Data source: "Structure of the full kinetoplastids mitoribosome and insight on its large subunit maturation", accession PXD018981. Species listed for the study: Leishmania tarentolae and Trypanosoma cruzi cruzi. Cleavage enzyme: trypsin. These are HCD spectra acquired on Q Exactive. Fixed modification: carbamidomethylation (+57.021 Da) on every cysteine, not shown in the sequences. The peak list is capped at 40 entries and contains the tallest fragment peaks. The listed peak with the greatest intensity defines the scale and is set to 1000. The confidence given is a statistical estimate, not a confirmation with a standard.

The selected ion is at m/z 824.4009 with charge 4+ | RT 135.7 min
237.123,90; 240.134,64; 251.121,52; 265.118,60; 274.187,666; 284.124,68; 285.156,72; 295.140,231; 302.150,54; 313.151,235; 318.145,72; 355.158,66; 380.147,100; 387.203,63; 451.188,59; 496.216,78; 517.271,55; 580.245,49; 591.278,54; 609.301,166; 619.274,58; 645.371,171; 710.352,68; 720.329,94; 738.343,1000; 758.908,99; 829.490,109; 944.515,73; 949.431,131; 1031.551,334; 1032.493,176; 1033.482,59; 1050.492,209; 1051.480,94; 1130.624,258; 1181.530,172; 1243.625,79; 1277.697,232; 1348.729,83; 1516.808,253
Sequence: HAGETLEPNTMFATYDPAAFVSDAIKQDVR
Certainty: secure
Mods: none | Molecular formula: C145H220N38O48S | Monoisotopic mass: 3293.5663 Da | Error: +2.5 ppm | Explained intensity: 88% | Source protein: Uncharacterized protein (LtaPh_1301300, A0A640KC34) | Organism: Leishmania tarentolae
Fragment matches: 738.343 b7; 274.187 y2; 1031.551 y9; 1130.624 y10; 1516.808 y14; 313.151 internal-PNT; 1277.697 y11; 295.140 internal-PNT-H2O; 1050.492 b10; 1032.493 b10-H2O; 1181.530 b11; 645.371 y5; 609.301 b6; 949.431 b9; 829.490 y7; 380.147 internal-TYD; 758.908 y14^2; 720.329 b7-H2O; 237.123 internal-TY-CO; 1348.729 y12; 496.216 b5; 944.515 y8; 284.124 internal-DPA; 710.352 a7; 240.134 internal-PAA; 387.203 internal-PAAF; 265.118 internal-TY; 517.271 y4; 591.278 b6-H2O